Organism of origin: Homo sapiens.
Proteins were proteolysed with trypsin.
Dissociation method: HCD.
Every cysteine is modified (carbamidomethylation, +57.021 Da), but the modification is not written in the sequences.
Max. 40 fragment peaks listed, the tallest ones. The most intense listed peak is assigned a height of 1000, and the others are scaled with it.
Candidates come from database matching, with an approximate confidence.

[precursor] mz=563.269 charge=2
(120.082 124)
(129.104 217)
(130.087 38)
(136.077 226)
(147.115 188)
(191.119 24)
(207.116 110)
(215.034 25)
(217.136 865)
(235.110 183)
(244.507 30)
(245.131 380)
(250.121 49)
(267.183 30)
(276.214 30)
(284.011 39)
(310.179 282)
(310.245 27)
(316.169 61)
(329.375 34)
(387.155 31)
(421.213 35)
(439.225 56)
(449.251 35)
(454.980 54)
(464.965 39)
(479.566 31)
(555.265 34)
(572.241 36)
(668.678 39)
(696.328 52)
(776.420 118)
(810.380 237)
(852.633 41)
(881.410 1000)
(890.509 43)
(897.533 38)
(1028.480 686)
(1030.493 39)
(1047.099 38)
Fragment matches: y1 +K 147.12 | y2 +Y 310.18 | y3 +E 439.23 | y5 +QE 696.33 | y6 +N 810.38 | y7 +A 881.41 | y8 +F 1028.48 | b2 +PF 245.13 | b3 +A 316.17 | y1-H2O 129.10 | y1-NH3 130.09 | y3-H2O 421.21 | a2 217.14 | int(QEE) 387.16 | F immonium 120.08 | Y immonium 136.08
Top candidate: PFANQEEYK 0.99
Mods: none; Molecular formula: C51H72N12O17; Theoretical neutral mass: 1124.5138 Da; Matched intensity: 79%; Cleavages seen: 7 of 8; Source protein: Peroxisomal carnitine O-octanoyltransferase (CROT, Q9UKG9); Order not fixed by the main ion series: Q5-E6